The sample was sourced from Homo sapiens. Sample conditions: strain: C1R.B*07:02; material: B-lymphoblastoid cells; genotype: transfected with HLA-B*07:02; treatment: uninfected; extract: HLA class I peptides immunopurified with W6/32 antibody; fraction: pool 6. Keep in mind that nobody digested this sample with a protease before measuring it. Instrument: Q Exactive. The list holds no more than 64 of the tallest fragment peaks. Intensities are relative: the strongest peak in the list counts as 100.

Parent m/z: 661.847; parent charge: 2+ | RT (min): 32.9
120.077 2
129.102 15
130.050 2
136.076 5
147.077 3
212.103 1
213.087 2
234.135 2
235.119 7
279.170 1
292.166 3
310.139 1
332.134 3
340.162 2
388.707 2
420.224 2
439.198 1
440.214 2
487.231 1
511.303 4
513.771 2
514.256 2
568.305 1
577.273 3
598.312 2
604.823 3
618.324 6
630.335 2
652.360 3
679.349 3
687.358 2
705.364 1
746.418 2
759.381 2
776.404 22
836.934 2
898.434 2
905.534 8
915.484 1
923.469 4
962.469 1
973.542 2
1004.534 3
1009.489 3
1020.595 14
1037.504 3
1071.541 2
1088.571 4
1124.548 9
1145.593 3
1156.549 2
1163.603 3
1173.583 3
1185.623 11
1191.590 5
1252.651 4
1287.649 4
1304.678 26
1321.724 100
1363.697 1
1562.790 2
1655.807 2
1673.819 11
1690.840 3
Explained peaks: y2 279.170, y5 618.324, y6 746.418, y8 973.542, y9 1088.571, y10 1185.623, b2 235.119, b5 577.273, b6 705.364, b10 1191.590, y9-NH3 1071.541, b3-H2O 332.134, b6-H2O 687.358, b9-NH3++ 514.256, b10-H2O 1173.583
Proposed sequence: HPDVQKPNQFL
Match confidence: confident, 99%
Modifications: none
Elemental formula: C60H91N17O17
Calculated mass: 1321.6779 Da
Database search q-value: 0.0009
Protein: Ubiquitin carboxyl-terminal hydrolase 24 (USP24, Q9UPU5)
Protein positions: 1469-1479
Protein's organism: Homo sapiens